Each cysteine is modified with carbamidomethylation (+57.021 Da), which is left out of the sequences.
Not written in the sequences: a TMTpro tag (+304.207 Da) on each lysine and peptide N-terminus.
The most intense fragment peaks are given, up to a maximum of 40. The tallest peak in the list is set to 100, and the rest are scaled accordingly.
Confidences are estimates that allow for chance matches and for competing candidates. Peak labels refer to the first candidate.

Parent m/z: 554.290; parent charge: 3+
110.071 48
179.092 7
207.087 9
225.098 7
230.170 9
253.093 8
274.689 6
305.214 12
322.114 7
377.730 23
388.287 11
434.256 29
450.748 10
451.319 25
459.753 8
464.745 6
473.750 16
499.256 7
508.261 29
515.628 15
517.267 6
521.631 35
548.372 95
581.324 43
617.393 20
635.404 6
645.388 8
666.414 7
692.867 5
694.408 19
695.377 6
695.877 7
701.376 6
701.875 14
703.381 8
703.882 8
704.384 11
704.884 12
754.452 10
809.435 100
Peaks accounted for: [(451.319, "y1 +K"), (548.372, "y2 +P"), (274.689, "y2(2+)"), (434.256, "b1 +E"), (581.324, "b2 +F"), (694.408, "b3 +I"), (809.435, "b4 +D"), (473.750, "b5(2+) +H"), (617.393, "y3-98"), (754.452, "y4-98"), (377.730, "y4-98(2+)"), (464.745, "b5-18(2+)"), (508.261, "b6-98(2+)"), (666.414, "a3"), (521.631, "prec-98(3+)"), (225.098, "int. DH-28"), (253.093, "int. DH"), (110.071, "Imm-H"), (305.214, "intact tag")]
Call: EFIDHS(+79.97)PK
Confidence in the match: very strong
Modifications: phosphorylation on S6 | Molecular formula: C60[13C]14H116N13[15N]4O23P | Calculated mass: 1659.8519 Da | Share of listed intensity explained: 75% | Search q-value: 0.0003 | Protein's organism: Mus musculus | Precursor neutral mass: 1659.848 Da | Order not shown by the fragments: none

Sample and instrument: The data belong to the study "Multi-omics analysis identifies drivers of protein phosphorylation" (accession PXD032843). The sample was obtained from Mus musculus. Sample conditions: strain: Collaborative Cross strains (mixed in multiplex); material: heart; treatment: fasted 6 hours; extract: Fe-NTA phosphopeptide enrichment; multiplexed samples: male and female mice of 58 Collaborative Cross strains plus pooled reference. Enzymatic digestion was performed using trypsin. Note that fragmentation was by HCD.